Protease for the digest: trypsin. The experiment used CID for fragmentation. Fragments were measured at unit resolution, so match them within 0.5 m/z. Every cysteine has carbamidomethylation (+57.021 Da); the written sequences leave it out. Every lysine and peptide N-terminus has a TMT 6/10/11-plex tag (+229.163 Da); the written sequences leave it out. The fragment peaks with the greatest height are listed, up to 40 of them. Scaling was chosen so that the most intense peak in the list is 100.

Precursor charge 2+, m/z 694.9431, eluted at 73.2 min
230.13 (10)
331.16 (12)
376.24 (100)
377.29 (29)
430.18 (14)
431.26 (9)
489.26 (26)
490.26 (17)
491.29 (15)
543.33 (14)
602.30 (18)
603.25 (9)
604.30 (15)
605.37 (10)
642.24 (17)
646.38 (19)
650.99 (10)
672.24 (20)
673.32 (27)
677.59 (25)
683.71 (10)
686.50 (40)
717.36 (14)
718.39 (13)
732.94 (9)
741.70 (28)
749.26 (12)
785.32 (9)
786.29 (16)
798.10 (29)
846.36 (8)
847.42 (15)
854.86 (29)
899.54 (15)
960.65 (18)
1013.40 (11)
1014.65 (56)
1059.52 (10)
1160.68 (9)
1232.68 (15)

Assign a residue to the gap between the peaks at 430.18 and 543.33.
For a gap of 113.15, the match is leucine or isoleucine (L/I), with residue mass 113.08.

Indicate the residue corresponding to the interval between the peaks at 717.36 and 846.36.
gap=129.00; residue=glutamate (E); residue mass=129.04

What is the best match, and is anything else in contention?
TVLELLDK (99%)

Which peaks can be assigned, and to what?
b1: 331.16
y1: 376.24
y1+i: 377.29
b2: 430.18
b3: 543.33
y3: 604.30
b4: 672.24
y4: 717.36
b5: 785.32
y5: 846.36
b7: 1013.40

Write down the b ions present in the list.
b1, b2, b3, b4, b5 and b7.

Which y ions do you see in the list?
y1, y3, y4 and y5.